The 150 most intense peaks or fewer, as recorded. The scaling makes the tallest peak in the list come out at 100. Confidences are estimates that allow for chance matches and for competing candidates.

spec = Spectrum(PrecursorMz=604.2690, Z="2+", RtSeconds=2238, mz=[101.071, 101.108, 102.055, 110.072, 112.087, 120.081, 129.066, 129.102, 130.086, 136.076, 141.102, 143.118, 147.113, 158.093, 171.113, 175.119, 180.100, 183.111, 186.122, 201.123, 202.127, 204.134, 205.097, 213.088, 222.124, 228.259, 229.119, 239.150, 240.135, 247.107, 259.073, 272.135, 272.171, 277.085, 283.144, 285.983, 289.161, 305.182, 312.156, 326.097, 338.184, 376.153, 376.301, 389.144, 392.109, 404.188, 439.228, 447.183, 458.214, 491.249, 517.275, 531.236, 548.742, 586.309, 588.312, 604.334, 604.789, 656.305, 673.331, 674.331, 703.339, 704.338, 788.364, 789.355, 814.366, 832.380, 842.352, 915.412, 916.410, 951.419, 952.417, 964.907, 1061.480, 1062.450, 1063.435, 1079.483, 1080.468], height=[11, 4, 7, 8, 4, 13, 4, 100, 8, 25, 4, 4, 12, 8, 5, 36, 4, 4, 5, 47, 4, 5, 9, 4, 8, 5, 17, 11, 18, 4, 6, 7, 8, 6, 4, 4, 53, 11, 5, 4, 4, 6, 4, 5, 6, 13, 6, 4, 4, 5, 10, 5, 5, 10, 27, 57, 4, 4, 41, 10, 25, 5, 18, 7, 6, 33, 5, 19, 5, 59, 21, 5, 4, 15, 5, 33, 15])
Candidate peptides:
1. DIM(+15.99)EDAIDNR	99%
PTMs: oxidation on M3
Elemental formula: C47H78N14O21S
Calculated mass: 1206.5187 Da
Precursor error: +4.0 ppm
Bond coverage: 8 of 9
Stretches of unproven order: D1-I2
Fragment annotation:
102.06  imm. E
112.09  imm. R-NH3
158.09  y1-NH3
175.12  y1
201.12  a2
202.13  a2 M+1
229.12  b2
272.14  y2-NH3
289.16  y2
312.16  b3-CH4SO
376.15  b3
392.11  int. M(+15.99)ED
404.19  y3
517.28  y4
588.31  y5
703.34  y6
704.34  y6 M+1
814.37  y7-H2O
832.38  y7
915.41  y8-CH4SO
916.41  y8-CH4SO M+1
Probable co-eluting peptide: KQYDSFTYR, charge 2, m/z 604.29; its peaks: y2 338.18, y3 439.23, y5 673.33, y7 951.42, y8 1079.48

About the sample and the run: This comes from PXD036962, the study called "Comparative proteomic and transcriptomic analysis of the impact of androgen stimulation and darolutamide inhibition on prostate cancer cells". The biological source of the sample is Homo sapiens. The sample: strain: VCaP; material: prostate cancer cell line. The digesting enzyme was trypsin. The measurements used Q Exactive Plus as the mass spectrometer and HCD for fragmentation.